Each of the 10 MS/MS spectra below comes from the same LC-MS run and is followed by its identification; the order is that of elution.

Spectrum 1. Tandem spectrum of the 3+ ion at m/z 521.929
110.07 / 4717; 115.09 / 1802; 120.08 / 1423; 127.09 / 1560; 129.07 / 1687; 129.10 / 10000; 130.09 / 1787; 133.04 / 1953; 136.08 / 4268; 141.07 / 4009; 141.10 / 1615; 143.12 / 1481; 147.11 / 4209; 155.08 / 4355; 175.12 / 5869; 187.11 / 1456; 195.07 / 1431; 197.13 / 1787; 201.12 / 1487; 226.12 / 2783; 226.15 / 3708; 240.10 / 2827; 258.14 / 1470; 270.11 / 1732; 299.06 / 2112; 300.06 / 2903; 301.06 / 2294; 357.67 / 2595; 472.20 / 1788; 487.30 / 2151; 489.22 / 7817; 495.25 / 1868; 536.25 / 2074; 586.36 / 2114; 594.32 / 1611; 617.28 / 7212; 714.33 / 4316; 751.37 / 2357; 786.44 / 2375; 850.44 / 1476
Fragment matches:
175.12: y1 +R
489.22: y4 +PGC(cam)
617.28: y6 +GA
714.33: y7 +P
357.67: y7(2+)
751.37: b8
850.44: b9 +V
472.20: y4-NH3
240.10: b3-NH3
115.09: a2
226.12: int PGA
270.11: int PGD
495.25: int PKPGD
594.32: int PKPGDV
133.04: imm. C(cam)
Candidate: AANPKPGDVPGAPGC(cam)R (90%)
Elemental formula: C65H106N22O21S; Explained intensity: 41%; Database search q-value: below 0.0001; Protein's organism: Phaeodactylum tricornutum; Observed mass: 1562.765 Da

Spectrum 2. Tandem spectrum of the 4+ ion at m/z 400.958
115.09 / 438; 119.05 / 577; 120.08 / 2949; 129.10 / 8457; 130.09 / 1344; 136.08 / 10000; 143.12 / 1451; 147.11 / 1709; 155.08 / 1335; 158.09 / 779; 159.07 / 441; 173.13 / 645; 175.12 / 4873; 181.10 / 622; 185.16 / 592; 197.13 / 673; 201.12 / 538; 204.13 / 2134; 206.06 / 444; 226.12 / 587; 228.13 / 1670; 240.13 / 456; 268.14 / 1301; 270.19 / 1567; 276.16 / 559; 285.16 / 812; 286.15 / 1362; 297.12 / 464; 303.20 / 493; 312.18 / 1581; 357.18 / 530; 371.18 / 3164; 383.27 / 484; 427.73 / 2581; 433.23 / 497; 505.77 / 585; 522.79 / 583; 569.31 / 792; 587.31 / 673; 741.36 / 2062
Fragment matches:
175.12: y1 +R
312.18: y2 +H
569.31: y4 +EK
285.16: y4(2+)
741.36: y6 +GD
371.18: y6(2+)
427.73: y7(2+) +L
505.77: y9(2+) +GV
228.13: b2 +VQ
357.18: b3 +E
158.09: y1-NH3
276.16: y4-H2O(2+)
136.08: imm. Y
Candidate: VQEAYGVLGDEKHR (99%)
Elemental formula: C69H109N21O23; Explained intensity: 48%; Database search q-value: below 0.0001; Protein's organism: Phaeodactylum tricornutum; Observed mass: 1599.803 Da

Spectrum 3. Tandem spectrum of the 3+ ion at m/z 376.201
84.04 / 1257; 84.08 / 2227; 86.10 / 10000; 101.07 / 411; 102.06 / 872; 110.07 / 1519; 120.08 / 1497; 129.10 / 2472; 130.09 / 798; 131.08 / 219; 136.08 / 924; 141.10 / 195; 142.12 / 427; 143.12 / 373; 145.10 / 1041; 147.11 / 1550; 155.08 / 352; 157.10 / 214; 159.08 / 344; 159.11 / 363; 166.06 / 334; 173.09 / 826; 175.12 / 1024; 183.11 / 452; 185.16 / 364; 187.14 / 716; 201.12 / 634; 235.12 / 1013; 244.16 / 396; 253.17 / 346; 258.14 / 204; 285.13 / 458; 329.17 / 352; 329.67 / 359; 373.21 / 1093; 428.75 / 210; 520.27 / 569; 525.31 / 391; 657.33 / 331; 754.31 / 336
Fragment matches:
147.11: y1 +K
520.27: y4 +FPE
657.33: y5 +H
329.17: y5(2+)
373.21: b4
129.10: y1-H2O
130.09: y1-NH3
258.14: y2-H2O
187.14: a2
131.08: int AS-CO
145.10: int TA-CO
155.08: int TA-H2O
159.08: int AS
173.09: int TA
235.12: int PH
285.13: int HF
84.04: imm. E-H2O
84.08: imm. K-NH3
86.10: imm. L/I
102.06: imm. E
110.07: imm. H
120.08: imm. F
Candidate: LTASPHFPEK (90%)
Elemental formula: C52H79N13O15; Explained intensity: 79%; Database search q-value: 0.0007; Protein's organism: Phaeodactylum tricornutum; Observed mass: 1125.581 Da

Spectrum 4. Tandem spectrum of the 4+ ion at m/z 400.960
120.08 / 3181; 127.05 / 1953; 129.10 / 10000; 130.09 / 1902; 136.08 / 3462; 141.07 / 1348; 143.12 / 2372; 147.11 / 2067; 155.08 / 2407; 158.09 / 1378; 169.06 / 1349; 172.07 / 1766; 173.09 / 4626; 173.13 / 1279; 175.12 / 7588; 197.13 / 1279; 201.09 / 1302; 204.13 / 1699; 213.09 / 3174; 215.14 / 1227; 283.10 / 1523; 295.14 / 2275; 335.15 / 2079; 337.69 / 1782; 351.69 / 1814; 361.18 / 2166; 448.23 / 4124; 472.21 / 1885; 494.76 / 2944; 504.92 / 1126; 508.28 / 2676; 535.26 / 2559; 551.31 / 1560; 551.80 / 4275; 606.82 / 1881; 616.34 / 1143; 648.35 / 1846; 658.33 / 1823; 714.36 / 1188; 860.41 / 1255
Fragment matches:
175.12: y1 +R
361.18: y3 +AD
295.14: b5(2+)
351.69: b6(2+) +L
158.09: y1-NH3
472.21: y4-NH3
Candidate: LHSHNLVPDVQADR (90%)
Elemental formula: C68H109N23O22; Explained intensity: 18%; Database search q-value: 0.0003; Protein's organism: Phaeodactylum tricornutum; Observed mass: 1599.811 Da

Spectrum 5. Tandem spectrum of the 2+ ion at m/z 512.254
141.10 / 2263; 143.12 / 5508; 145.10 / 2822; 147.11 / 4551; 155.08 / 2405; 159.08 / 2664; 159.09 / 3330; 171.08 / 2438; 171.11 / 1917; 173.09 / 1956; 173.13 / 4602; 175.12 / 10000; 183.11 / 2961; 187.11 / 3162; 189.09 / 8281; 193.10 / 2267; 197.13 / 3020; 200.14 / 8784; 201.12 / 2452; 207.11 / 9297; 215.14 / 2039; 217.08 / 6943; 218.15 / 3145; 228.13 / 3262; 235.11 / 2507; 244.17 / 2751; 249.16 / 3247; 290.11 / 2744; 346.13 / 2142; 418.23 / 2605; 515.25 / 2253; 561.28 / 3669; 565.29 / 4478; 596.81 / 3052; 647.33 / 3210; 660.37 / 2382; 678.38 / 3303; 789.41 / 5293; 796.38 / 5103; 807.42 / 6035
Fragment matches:
147.11: y1 +K
218.15: y2 +A
418.23: y4 +AE
678.38: y6 +IF
807.42: y7 +E
217.08: b2 +SE
346.13: b3 +E
200.14: y2-H2O
201.12: y2-NH3
660.37: y6-H2O
789.41: y7-H2O
189.09: a2
Candidate: SEEIFAEAK (99%)
Elemental formula: C45H70N10O17; Explained intensity: 36%; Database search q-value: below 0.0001; Protein's organism: Phaeodactylum tricornutum; Observed mass: 1022.493 Da

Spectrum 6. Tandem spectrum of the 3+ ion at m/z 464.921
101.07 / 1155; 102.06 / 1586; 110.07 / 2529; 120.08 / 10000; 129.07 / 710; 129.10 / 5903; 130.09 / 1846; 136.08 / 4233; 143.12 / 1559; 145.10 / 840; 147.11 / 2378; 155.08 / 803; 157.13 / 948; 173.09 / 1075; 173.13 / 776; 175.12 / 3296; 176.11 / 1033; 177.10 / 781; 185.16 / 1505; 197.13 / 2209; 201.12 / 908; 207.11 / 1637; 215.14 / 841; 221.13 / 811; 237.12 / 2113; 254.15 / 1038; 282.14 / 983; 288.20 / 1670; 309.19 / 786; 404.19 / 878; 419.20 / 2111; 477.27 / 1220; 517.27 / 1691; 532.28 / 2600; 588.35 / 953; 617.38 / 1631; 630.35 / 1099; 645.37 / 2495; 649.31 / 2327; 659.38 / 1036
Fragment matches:
147.11: y1 +K
477.27: y5
649.31: y7 +GD
419.20: b3 +FRD
532.28: b4 +L
645.37: b5 +I
129.10: y1-H2O
130.09: y1-NH3
201.12: y2-NH3
617.38: a5
120.08: imm. F
Candidate: FRDLIVGDGTTAK (99%)
Elemental formula: C61H101N17O20; Explained intensity: 45%; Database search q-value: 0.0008; Protein's organism: Phaeodactylum tricornutum; Observed mass: 1391.741 Da

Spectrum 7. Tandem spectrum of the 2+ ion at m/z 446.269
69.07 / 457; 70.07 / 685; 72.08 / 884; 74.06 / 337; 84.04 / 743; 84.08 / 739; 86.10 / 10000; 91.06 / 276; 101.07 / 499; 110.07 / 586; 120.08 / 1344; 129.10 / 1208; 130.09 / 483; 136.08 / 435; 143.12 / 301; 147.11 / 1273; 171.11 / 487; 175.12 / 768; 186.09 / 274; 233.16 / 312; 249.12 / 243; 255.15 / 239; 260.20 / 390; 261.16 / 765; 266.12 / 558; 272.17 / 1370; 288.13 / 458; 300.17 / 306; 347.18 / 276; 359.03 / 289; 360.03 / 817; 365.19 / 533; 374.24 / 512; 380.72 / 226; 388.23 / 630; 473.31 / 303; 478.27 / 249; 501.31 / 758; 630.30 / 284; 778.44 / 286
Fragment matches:
147.11: y1 +K
261.16: y2 +N
374.24: y3 +L
473.31: y4 +V
778.44: y7 +GTF
171.11: b2 +IG
129.10: y1-H2O
130.09: y1-NH3
380.72: y7-H2O(2+)
143.12: a2
249.12: int TF
72.08: imm. V
74.06: imm. T
84.08: imm. K-NH3
86.10: imm. L/I
120.08: imm. F
Candidate: IGTFVLNK (99%)
Elemental formula: C42H70N10O11; Explained intensity: 61%; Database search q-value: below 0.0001; Protein's organism: Phaeodactylum tricornutum; Observed mass: 890.523 Da

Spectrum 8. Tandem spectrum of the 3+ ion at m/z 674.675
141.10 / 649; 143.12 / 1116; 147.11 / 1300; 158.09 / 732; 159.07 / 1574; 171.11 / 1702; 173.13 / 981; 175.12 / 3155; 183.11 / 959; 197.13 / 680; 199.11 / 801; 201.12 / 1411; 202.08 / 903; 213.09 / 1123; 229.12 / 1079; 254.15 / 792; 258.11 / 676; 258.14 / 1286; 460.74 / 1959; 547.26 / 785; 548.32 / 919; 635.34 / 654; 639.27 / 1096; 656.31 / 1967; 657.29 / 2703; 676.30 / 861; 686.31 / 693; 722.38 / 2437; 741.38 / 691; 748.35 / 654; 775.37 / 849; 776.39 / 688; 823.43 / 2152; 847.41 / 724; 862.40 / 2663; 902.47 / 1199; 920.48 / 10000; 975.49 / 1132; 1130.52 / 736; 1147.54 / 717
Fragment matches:
175.12: y1 +R
548.32: y4 +PLY
722.38: y6 +SS
823.43: y7 +T
920.48: y8 +P
460.74: y8(2+)
847.41: y16(2+)
159.07: b2 +SA
258.14: b3 +V
158.09: y1-NH3
902.47: y8-H2O
143.12: int AV-CO
171.11: int AV
197.13: int VP
199.11: int PT
258.11: int QE
Candidate: SAVATAQESSAVPTSSPLYR (90%)
Elemental formula: C86H140N24O32; Explained intensity: 54%; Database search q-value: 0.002; Protein's organism: Phaeodactylum tricornutum; Observed mass: 2021.003 Da

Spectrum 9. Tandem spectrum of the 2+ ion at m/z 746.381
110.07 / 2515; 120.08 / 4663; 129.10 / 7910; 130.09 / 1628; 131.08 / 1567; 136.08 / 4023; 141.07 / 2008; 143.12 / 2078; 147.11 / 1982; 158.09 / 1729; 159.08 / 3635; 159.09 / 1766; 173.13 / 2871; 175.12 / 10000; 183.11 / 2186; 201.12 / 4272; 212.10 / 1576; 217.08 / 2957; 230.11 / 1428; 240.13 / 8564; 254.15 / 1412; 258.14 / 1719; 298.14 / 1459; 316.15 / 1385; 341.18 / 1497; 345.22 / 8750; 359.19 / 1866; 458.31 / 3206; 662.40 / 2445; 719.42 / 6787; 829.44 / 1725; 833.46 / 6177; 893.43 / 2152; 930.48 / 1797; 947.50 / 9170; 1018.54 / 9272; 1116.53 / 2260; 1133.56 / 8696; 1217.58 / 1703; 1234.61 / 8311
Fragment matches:
175.12: y1 +R
345.22: y3 +GI
458.31: y4 +I
662.40: y6 +GF
719.42: y7 +G
833.46: y8 +N
947.50: y9 +N
1018.54: y10 +A
1133.56: y11 +D
1234.61: y12 +T
159.08: b2 +GT
258.14: b3 +V
359.19: b4 +T
158.09: y1-NH3
930.48: y9-NH3
1116.53: y11-NH3
1217.58: y12-NH3
141.07: b2-H2O
240.13: b3-H2O
341.18: b4-H2O
131.08: a2
173.13: int TV-CO
183.11: int TV-H2O
201.12: int TV
217.08: int TD
298.14: int VTD-H2O
316.15: int VTD
120.08: imm. F
Candidate: GTVTDANNGGFIGIR (99%)
Elemental formula: C63H102N20O22; Explained intensity: 80%; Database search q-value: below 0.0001; Protein's organism: Phaeodactylum tricornutum; Observed mass: 1490.747 Da

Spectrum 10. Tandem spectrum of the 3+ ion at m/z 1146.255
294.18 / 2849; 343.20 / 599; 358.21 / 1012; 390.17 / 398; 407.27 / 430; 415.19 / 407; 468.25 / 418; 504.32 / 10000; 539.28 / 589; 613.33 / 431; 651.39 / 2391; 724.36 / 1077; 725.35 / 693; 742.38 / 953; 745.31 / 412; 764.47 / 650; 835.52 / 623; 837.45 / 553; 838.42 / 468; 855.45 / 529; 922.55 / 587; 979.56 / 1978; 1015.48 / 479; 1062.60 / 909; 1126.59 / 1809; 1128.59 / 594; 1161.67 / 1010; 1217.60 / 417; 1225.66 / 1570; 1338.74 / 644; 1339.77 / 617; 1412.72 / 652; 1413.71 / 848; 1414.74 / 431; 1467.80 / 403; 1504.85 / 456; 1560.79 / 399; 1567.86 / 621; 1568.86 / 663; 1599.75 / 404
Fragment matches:
294.18: y2 +FK
407.27: y3 +L
504.32: y4 +P
651.39: y5 +F
764.47: y6 +L
835.52: y7 +A
922.55: y8 +S
979.56: y9 +G
1126.59: y10 +M(ox)
1225.66: y11 +V
613.33: y11(2+)
1338.74: y12 +L
1567.86: y14 +TQ
742.38: b8
855.45: b9 +L
1015.48: b10 +C(cam)
1599.75: b16
1062.60: y10-CH4SO
1161.67: y11-CH4SO
468.25: b5-H2O
539.28: b6-H2O
724.36: b8-H2O
725.35: b8-NH3
837.45: b9-H2O
838.42: b9-NH3
343.20: int TQL
358.21: int LFP
1568.86: y14 13C
Candidate: EVVGTANALC(cam)GGWGNLGGGVTQLVM(ox)GSALFPLFK (90%)
Elemental formula: C154H242N40O45S2; Explained intensity: 85%; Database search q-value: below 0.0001; Protein's organism: Phaeodactylum tricornutum; Observed mass: 3435.743 Da

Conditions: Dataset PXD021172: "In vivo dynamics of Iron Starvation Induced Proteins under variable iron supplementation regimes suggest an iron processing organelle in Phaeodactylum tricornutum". In terms of species, the sample is from Phaeodactylum tricornutum. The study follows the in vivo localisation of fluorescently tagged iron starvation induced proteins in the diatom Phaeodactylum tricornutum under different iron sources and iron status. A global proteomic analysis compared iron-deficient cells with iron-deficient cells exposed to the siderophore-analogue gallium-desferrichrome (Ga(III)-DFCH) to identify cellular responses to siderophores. Proteolysis: trypsin. Instrument for these spectra: Q Exactive Plus.